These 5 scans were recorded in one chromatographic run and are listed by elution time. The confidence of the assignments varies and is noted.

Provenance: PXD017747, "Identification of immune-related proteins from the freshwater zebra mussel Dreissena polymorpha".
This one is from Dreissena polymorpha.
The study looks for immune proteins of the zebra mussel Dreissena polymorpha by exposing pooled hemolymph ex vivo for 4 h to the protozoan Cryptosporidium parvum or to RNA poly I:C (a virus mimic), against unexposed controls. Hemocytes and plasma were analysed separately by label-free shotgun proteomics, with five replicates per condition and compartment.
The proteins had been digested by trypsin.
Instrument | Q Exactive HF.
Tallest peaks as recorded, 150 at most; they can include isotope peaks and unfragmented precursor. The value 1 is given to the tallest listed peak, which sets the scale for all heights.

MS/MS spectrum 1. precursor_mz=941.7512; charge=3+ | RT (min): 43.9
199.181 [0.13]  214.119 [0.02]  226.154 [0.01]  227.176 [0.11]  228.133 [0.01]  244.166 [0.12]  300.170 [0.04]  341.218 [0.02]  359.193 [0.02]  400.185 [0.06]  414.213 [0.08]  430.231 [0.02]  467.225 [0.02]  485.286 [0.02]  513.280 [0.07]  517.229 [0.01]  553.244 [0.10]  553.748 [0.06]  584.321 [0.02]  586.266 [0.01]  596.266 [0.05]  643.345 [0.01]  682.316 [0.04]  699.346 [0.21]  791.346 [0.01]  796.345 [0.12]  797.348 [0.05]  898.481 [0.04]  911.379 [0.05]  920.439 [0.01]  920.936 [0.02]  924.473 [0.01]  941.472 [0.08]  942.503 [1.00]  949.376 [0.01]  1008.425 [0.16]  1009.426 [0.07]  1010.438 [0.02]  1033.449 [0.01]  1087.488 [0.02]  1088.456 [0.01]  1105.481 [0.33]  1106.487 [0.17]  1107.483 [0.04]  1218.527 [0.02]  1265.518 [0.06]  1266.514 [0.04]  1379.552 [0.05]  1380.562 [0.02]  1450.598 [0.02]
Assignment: LLNPVDNHNNQNANC[Carbamidomethyl]PPDAEEYER
Confidence: fairly confident, 90%
Runners-up: none
Labelled peaks: 467.225 = y3+ | 596.266 = y4+ | 796.345 = y6+ | 911.379 = y7+ | 1008.425 = y8+ | 1105.481 = y9+ | 553.244 = y9++ | 1265.518 = y10+ | 1379.552 = y11+ | 1450.598 = y12+ | 227.176 = b2+ | 341.218 = b3+ | 1088.456 = y9-NH3+ | 199.181 = a2+ | 228.133 = internal LN | 553.748 = y9++ 13C | 797.348 = y6+ 13C | 1009.426 = y8+ 13C | 1010.438 = y8+ 13C2 | 1106.487 = y9+ 13C | 1107.483 = y9+ 13C2 | 1266.514 = y10+ 13C | 1380.562 = y11+ 13C

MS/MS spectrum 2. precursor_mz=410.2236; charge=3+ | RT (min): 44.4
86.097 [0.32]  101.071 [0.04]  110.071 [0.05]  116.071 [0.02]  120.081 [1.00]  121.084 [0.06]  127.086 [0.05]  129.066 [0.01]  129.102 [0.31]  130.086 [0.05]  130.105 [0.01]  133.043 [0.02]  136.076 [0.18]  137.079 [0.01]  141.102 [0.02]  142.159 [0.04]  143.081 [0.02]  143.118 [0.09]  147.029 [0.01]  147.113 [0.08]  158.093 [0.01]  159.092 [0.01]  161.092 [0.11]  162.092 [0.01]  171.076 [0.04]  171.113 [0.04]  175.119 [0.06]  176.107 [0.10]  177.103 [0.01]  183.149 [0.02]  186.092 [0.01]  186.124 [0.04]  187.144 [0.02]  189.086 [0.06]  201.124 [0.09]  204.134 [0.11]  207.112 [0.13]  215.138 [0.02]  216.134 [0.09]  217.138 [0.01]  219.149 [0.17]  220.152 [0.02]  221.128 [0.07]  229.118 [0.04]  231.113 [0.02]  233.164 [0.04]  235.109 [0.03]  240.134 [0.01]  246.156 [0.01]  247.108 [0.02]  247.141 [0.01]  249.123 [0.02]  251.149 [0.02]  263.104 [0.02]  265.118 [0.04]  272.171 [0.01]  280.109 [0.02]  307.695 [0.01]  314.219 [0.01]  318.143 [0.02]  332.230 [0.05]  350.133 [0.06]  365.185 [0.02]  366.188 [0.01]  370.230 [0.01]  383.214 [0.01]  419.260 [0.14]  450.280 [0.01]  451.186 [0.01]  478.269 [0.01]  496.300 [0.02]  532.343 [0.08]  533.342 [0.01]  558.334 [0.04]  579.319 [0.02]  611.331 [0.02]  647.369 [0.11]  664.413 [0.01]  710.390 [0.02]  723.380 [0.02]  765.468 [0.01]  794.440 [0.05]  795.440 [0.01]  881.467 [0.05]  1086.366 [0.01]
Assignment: VFTSFDISKGK
Confidence: confident, 99%
Runners-up: none
Labelled peaks: 147.113 = y1+ | 204.134 = y2+ | 332.230 = y3+ | 419.260 = y4+ | 532.343 = y5+ | 647.369 = y6+ | 794.440 = y7+ | 881.467 = y8+ | 247.141 = b2+ | 129.102 = y1-H2O+ | 130.086 = y1-NH3+ | 186.124 = y2-H2O+ | 314.219 = y3-H2O+ | 219.149 = a2+ | 161.092 = internal TS-CO | 171.076 = internal TS-H2O | 189.086 = internal TS | 201.124 = internal IS | 207.112 = internal SF-CO | 216.134 = internal SK | 221.128 = internal FT-CO | 229.118 = internal DI | 231.113 = internal FT-H2O | 235.109 = internal SF | 249.123 = internal FT | 263.104 = internal FD | 350.133 = internal SFD | 86.097 = imm. L/I | 120.081 = imm. F | 121.084 = imm. F 13C | 130.105 = y1-H2O+ 13C | 217.138 = internal SK 13C | 220.152 = a2+ 13C | 533.342 = y5+ 13C | 795.440 = y7+ 13C

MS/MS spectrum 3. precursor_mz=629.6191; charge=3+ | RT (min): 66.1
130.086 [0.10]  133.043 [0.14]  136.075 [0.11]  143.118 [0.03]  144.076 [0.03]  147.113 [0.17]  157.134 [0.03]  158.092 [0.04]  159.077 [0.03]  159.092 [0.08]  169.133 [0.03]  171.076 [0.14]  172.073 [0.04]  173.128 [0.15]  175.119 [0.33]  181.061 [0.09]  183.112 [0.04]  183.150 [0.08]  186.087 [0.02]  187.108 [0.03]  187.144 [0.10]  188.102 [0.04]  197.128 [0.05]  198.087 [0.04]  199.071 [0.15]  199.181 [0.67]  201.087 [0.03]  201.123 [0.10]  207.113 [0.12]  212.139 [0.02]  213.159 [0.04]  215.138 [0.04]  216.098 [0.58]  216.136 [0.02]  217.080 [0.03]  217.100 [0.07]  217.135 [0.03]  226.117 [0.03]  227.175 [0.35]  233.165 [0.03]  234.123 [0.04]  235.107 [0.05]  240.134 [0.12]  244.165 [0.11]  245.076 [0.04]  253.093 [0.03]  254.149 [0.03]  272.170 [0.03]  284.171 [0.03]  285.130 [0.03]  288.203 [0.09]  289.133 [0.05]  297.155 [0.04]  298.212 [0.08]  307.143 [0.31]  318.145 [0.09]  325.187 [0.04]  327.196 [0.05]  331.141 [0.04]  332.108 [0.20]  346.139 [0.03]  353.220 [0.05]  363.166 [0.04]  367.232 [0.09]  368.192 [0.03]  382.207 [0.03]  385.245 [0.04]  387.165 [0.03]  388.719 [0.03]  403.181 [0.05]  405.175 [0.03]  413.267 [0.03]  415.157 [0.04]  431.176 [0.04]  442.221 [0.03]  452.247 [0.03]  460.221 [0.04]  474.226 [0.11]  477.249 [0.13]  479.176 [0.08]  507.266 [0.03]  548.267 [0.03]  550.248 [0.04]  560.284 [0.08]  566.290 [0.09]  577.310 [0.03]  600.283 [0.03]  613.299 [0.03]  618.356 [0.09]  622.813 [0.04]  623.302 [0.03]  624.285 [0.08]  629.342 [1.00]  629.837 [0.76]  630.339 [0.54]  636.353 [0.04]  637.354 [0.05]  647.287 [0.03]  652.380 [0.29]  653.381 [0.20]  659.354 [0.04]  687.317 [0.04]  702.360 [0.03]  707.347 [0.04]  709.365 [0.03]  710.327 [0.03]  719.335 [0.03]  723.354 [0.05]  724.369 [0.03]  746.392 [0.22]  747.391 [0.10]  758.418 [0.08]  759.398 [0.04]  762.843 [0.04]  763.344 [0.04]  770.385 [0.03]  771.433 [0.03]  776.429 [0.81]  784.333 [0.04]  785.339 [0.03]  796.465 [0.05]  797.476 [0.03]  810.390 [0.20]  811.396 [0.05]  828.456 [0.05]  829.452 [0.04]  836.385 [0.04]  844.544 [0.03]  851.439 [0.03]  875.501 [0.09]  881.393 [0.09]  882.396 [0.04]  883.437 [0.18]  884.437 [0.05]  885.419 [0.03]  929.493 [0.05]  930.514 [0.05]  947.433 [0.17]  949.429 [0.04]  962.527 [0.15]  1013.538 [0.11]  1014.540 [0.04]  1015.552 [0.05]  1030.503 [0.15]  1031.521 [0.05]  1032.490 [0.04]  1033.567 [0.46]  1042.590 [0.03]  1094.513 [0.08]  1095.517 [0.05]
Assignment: TNFSEDVFHSVM[Oxidation]GLC[Carbamidomethyl]K
Confidence: confident, 99%
Runners-up: none
Labelled peaks: 147.113 = y1+ | 307.143 = y2+ | 477.249 = y4+ | 624.285 = y5+ | 723.354 = y6+ | 810.390 = y7+ | 474.226 = y8++ | 1094.513 = y9+ | 719.335 = y12++ | 762.843 = y13++ | 836.385 = y14++ | 216.098 = b2+ | 363.166 = b3+ | 130.086 = y1-NH3+ | 289.133 = y2-H2O+ | 460.221 = y4-NH3+ | 560.284 = y5-CH4SO+ | 659.354 = y6-CH4SO+ | 746.392 = y7-CH4SO+ | 710.327 = y12-H2O++ | 198.087 = b2-H2O+ | 199.071 = b2-NH3+ | 346.139 = b3-NH3+ | 188.102 = a2+ | 331.141 = internal GLC[Carbamidomethyl] | 332.108 = internal SED | 431.176 = internal SEDV | 479.176 = internal FSED | 133.043 = imm. C(cam) | 217.100 = b2+ 13C | 747.391 = y7-CH4SO+ 13C | 763.344 = y13++ 13C | 811.396 = y7+ 13C | 1095.517 = y9+ 13C

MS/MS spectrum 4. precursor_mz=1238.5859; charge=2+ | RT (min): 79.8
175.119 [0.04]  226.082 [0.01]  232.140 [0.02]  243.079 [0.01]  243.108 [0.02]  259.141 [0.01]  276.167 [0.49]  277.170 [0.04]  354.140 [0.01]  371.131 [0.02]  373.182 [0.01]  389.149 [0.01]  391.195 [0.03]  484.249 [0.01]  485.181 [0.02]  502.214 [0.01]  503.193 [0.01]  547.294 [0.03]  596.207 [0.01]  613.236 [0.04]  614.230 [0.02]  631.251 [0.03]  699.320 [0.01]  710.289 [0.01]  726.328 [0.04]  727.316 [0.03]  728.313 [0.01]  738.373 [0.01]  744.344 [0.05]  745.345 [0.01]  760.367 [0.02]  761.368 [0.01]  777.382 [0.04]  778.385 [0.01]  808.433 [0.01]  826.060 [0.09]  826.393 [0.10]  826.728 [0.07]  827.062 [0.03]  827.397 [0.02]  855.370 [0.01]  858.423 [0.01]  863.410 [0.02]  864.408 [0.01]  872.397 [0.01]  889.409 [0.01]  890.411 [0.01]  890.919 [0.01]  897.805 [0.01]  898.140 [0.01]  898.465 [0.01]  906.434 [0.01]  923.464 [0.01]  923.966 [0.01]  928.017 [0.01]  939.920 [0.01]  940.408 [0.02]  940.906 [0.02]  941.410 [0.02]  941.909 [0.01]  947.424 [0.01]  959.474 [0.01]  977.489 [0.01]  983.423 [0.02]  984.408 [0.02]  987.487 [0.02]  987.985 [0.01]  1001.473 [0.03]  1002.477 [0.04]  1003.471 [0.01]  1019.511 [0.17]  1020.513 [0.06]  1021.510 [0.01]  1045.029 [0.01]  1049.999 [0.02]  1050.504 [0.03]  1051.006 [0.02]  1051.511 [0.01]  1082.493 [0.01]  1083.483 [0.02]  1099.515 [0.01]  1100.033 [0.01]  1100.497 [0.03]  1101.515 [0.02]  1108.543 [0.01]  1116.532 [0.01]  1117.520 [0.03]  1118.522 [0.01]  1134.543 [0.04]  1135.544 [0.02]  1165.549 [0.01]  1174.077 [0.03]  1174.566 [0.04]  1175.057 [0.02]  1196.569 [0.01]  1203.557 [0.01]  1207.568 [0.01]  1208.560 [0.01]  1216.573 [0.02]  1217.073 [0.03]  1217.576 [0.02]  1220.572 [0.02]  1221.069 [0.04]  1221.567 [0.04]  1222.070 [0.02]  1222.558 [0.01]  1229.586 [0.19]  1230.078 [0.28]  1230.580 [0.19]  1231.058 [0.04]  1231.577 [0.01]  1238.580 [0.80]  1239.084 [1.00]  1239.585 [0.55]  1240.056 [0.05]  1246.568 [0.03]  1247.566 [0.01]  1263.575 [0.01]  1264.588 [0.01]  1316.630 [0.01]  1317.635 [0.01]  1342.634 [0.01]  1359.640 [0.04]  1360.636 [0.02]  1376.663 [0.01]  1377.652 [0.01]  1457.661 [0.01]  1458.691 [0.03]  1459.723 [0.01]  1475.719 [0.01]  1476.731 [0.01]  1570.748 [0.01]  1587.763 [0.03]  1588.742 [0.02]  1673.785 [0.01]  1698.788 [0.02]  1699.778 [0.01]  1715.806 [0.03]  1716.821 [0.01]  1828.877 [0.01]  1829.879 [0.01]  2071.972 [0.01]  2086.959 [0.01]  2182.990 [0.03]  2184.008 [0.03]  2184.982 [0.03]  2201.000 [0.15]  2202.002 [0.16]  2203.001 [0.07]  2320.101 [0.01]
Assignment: EMQNQLQEVLEDLETERDTR
Confidence: confident, 99%
Runners-up: none
Labelled peaks: 175.119 = y1+ | 276.167 = y2+ | 391.195 = y3+ | 547.294 = y4+ | 777.382 = y6+ | 906.434 = y7+ | 1019.511 = y8+ | 1134.543 = y9+ | 1263.575 = y10+ | 1376.663 = y11+ | 1475.719 = y12+ | 738.373 = y12++ | 923.464 = y15++ | 987.487 = y16++ | 1108.543 = y18++ | 1174.077 = y19++ | 389.149 = b3+ | 503.193 = b4+ | 631.251 = b5+ | 744.344 = b6+ | 872.397 = b7+ | 1100.497 = b9+ | 1342.634 = b11+ | 1457.661 = b12+ | 1570.748 = b13+ | 2201.000 = b18+ | 259.141 = y2-NH3+ | 373.182 = y3-H2O+ | 760.367 = y6-NH3+ | 889.409 = y7-NH3+ | 1002.477 = y8-NH3+ | 1116.532 = y9-H2O+ | 1117.520 = y9-NH3+ | 1246.568 = y10-NH3+ | 1359.640 = y11-NH3+ | 1458.691 = y12-NH3+ | 1587.763 = y13-NH3+ | 1715.806 = y14-NH3+ | 858.423 = y14-NH3++ | 1828.877 = y15-NH3+ | 1100.033 = y18-NH3++ | 1165.549 = y19-NH3++ | 243.079 = b2-H2O+ | 371.131 = b3-H2O+ | 485.181 = b4-H2O+ | 613.236 = b5-H2O+ | 614.230 = b5-NH3+ | 726.328 = b6-H2O+ | 727.316 = b6-NH3+ | 855.370 = b7-NH3+ | 983.423 = b8-H2O+ | 984.408 = b8-NH3+ | 1082.493 = b9-H2O+ | 1083.483 = b9-NH3+ | 1196.569 = b10-NH3+ | 2182.990 = b18-H2O+ | 1229.586 = parent-H2O++ | 1238.580 = parent++ | 243.108 = internal QN | 484.249 = internal QNQL | 277.170 = y2+ 13C | 728.313 = b6-NH3+ 13C | 745.345 = b6+ 13C | 761.368 = y6-NH3+ 13C | 778.385 = y6+ 13C | 890.411 = y7-NH3+ 13C | 923.966 = y15++ 13C | 987.985 = y16++ 13C | 1020.513 = y8+ 13C | 1021.510 = y8+ 13C2 | 1118.522 = y9-NH3+ 13C | 1135.544 = y9+ 13C | 1230.078 = parent-H2O++ 13C | 1230.580 = parent-H2O++ 13C2 | 1239.084 = parent++ 13C | 1239.585 = parent++ 13C2 | 1247.566 = y10-NH3+ 13C | 1264.588 = y10+ 13C | 1360.636 = y11-NH3+ 13C | 1476.731 = y12+ 13C | 1716.821 = y14-NH3+ 13C | 1829.879 = y15-NH3+ 13C | 2184.008 = b18-H2O+ 13C | 2202.002 = b18+ 13C | 2203.001 = b18+ 13C2

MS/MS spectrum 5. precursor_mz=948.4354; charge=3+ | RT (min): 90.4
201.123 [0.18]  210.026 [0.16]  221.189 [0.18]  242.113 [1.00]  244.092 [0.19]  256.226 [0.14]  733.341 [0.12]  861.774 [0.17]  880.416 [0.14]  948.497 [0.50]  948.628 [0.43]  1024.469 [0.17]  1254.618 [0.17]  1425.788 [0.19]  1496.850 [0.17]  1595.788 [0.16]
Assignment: [Acetyl]-AQMSEDQMGDILEVFNLFDNKGDGK
Confidence: tentative, 60%
Runners-up: none
Labelled peaks: 733.341 = y7+ | 880.416 = y8+ | 1254.618 = y11+ | 1595.788 = y14+ | 242.113 = b2+ | 244.092 = internal DQ